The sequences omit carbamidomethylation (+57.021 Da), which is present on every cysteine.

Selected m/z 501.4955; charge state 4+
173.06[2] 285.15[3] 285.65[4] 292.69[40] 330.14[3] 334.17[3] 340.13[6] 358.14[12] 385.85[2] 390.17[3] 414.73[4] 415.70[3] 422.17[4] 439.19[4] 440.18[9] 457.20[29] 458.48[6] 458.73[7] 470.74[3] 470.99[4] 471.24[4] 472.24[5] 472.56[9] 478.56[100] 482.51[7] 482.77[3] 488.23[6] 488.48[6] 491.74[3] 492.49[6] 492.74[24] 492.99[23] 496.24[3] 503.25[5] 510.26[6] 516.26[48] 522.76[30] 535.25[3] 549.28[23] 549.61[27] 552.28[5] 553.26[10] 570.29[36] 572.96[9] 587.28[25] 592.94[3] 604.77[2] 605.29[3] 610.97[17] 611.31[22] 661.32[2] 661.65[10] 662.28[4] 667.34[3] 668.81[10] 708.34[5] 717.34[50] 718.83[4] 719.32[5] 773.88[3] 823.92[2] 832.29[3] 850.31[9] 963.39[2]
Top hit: GDNAVIPYETDEDPRRR (high, 99%)
PTMs: none; Theoretical neutral mass: 2001.9504 Da; Mass error: +1.2 ppm; Matched intensity: 76%; Cleavages seen: 11 of 16; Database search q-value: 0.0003; From protein: Rho GTPase-activating protein 35 (Arhgap35, Q91YM2); Position in protein: 1200-1216; Taxon: Mus musculus
Fragment ions:
173.06 b2
285.15 internal-NAV
292.69 y4 2+
330.14 a4
340.13 b4-H2O
358.14 b4
390.17 internal-PYE
414.73 y6 2+
439.19 b5-H2O
440.18 b5-NH3
457.20 b5
458.48 y15 4+
458.73 y15 4+ isotope
472.24 y7 2+
478.56 y11 3+
503.25 internal-IPYE
516.26 y12 3+
522.76 y8 2+
549.28 y13 3+
549.61 y13 3+ isotope
552.28 b6-H2O
553.26 b6-NH3
570.29 b6
572.96 y14 3+
587.28 y9 2+
610.97 y15 3+
611.31 y15 3+ isotope
667.34 b7
668.81 y10 2+
708.34 y11-H2O 2+
717.34 y11 2+
773.88 y12 2+

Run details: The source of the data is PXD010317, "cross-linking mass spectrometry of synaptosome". Sample organism: Mus musculus. Sample details: run type: fraction series; strain: C57BL/6; material: hippocampus; extract: synaptosome fraction; treatment: DSSO cross-linking; fraction: SCX fraction 18. Protease for the digest: trypsin. Precursors were fragmented using CID; instrument: LTQ Orbitrap Elite.